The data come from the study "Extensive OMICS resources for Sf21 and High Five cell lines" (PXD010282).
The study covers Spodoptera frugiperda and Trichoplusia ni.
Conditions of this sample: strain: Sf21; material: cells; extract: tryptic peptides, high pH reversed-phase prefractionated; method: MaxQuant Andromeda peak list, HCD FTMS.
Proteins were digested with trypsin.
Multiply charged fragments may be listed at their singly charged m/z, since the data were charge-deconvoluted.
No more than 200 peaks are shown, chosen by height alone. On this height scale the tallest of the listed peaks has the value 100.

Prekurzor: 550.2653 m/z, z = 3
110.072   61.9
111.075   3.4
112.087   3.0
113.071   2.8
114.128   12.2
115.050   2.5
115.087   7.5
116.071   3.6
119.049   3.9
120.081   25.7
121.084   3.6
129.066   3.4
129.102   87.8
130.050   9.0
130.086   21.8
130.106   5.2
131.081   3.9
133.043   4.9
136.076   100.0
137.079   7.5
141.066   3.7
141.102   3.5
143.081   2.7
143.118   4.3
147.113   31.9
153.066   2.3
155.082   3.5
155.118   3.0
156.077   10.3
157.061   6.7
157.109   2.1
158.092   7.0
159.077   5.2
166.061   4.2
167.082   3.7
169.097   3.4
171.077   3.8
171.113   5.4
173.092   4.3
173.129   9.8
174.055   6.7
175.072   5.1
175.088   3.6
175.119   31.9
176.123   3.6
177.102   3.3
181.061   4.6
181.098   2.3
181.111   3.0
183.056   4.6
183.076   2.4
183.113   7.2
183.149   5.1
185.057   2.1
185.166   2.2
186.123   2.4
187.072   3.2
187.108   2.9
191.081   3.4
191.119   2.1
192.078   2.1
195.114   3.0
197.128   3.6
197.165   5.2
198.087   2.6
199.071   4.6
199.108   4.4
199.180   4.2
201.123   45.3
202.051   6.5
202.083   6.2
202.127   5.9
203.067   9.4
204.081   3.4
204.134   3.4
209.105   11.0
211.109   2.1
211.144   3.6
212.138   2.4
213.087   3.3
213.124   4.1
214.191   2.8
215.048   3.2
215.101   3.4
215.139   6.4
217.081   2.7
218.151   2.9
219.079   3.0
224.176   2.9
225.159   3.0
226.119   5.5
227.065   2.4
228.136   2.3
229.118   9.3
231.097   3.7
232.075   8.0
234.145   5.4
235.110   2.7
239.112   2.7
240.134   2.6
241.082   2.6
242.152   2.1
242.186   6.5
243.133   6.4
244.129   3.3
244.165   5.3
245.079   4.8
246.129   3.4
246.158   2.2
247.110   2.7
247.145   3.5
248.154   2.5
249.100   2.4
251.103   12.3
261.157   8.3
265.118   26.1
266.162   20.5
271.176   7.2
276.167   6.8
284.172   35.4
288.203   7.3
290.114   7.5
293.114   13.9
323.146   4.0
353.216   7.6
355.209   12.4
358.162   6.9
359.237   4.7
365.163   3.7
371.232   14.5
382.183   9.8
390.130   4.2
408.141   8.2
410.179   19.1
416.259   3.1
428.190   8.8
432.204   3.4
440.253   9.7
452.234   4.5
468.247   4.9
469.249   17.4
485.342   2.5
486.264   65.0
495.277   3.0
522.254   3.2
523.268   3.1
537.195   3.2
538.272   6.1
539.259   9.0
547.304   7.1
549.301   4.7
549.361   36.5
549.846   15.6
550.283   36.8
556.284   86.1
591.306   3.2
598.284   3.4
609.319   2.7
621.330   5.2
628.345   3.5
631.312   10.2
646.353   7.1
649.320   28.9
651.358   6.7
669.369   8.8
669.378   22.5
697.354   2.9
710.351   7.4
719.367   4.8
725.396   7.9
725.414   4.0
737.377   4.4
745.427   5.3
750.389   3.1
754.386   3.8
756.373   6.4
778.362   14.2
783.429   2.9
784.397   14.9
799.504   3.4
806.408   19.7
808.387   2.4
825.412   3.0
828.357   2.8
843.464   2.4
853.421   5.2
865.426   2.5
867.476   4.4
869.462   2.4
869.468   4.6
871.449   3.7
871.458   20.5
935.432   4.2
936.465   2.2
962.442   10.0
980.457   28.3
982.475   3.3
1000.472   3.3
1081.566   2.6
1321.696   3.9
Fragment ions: 147.113 (y1) | 284.172 (y2) | 355.209 (y3) | 469.249 (y4) | 556.284 (y5) | 669.369 (y6) | 784.397 (y7) | 1000.472 (y9) | 242.186 (b2) | 371.232 (b3) | 649.320 (b5) | 778.362 (b6) | 129.102 (y1-H2O) | 130.086 (y1-NH3) | 266.162 (y2-H2O) | 538.272 (y5-H2O) | 539.259 (y5-NH3) | 651.358 (y6-H2O) | 853.421 (y8-H2O) | 224.176 (b2-H2O) | 225.159 (b2-NH3) | 353.216 (b3-H2O) | 468.247 (b4-H2O) | 631.312 (b5-H2O) | 214.191 (a2) | 173.129 (int(IS-CO)) | 175.072 (int(SD-CO)) | 183.113 (int(IS-H2O)) | 185.057 (int(SD-H2O)) | 199.071 (int(ES-H2O)) | 201.123 (int(IS)) | 202.083 (int(SN)) | 203.067 (int(SD)) | 209.105 (int(AH)) | 215.139 (int(LE-CO)) | 217.081 (int(ES)) | 227.065 (int(ED-H2O)) | 229.118 (int(DI)) | 243.133 (int(LE)) | 245.079 (int(ED)) | 265.118 (int(YE-CO)) | 293.114 (int(YE)) | 323.146 (int(NAH)) | 358.162 (int(LED)) | 390.130 (int(EDY-H2O)) | 408.141 (int(EDY)) | 410.179 (int(SNAH)) | 110.072 (imm(H)) | 136.076 (imm(Y)) | 111.075 (imm(H) M+1) | 130.106 (y1-H2O M+1) | 137.079 (imm(Y) M+1) | 202.127 (int(IS) M+1)
Proposed peptides: {"KLEDYESDISNAHK": "99%"}
Mods: none
Molecular formula: C70H109N19O27
Theoretical neutral mass: 1647.7740 Da
Precursor mass error: +0.0 ppm
Share of listed intensity explained: 49%
Backbone bonds with an ion: 11 of 13
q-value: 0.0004
Protein's organism: Spodoptera frugiperda
Neutral mass: 1647.774 Da
Residues whose order the peaks leave open: K1-L2, D4-Y5